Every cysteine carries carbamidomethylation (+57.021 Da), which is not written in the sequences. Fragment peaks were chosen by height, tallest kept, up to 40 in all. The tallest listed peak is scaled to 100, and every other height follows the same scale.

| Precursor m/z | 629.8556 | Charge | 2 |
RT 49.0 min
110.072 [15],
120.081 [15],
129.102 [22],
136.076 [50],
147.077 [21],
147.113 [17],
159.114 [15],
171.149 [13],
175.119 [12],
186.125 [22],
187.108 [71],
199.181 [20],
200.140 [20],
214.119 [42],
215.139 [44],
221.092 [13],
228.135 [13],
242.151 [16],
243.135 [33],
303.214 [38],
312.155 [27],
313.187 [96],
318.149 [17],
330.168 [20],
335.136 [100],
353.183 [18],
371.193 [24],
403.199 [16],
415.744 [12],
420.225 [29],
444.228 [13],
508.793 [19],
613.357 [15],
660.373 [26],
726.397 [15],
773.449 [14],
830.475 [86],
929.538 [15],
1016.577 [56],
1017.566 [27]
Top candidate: LESVGIELDKR
Estimated confidence: secure, 99%
Modifications: none; Theoretical neutral mass: 1257.6929 Da; Precursor mass error: +3.0 ppm; Share of listed intensity explained: 35%; Bonds covered: 7 of 10; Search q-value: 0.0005; Protein match: Dihydrolipoyl dehydrogenase (dldh, Q803L1); Measured neutral mass: 1257.697 Da; Peptide ends: one end was not made by the enzyme
Fragment ions: {"y(1)": 175.12, "a(2)": 215.14, "b(2)": 243.14, "y(2)": 303.21, "b(3)-H2O": 312.16, "b(3)": 330.17, "y(7)^2": 415.74, "y(9)^2": 508.79, "y(5)": 660.37, "y(6)": 773.45, "y(7)": 830.48, "y(8)": 929.54, "y(9)": 1016.58}

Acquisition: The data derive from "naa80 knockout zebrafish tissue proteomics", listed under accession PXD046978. Sample source (organism): Danio rerio. Recorded for this sample: material: gut; genotype: wild type. Protein digestion was performed with trypsin. Instrument and fragmentation method: Orbitrap Exploris 480, HCD.